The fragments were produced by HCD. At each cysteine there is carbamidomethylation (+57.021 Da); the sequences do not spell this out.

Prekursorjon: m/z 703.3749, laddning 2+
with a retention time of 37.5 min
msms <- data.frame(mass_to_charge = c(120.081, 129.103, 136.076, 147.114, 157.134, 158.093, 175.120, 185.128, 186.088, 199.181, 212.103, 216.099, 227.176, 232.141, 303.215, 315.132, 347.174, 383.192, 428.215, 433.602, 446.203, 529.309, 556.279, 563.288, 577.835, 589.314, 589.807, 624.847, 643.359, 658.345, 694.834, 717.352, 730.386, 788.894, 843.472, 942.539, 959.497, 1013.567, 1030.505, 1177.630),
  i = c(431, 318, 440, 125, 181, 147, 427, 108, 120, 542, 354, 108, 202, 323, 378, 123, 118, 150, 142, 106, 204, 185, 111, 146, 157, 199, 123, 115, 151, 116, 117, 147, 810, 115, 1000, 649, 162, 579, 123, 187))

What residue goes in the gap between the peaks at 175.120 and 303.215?
A gap of 128.095 fits lysine (K), residue mass 128.095.

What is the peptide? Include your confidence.
GTAYAVLSNPEKR
Estimated probability: 0.90
Also possible: nothing close

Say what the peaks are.
  136.08 Y immonium
  158.09 y1-NH3
  175.12 y1
  212.10 b3-H2O
  303.22 y2
  446.20 b5-H2O
  529.31 y4
  563.29 b6
  643.36 y5
  730.39 y6
  843.47 y7
  942.54 y8
  1013.57 y9

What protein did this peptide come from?
DnaJ homolog subfamily B member 12 (DNAJB12, Q9NXW2), residues 155 to 167.

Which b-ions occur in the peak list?
b6.

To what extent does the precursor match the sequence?
Compared with the calculated m/z (703.3753), the error amounts to -0.6 ppm.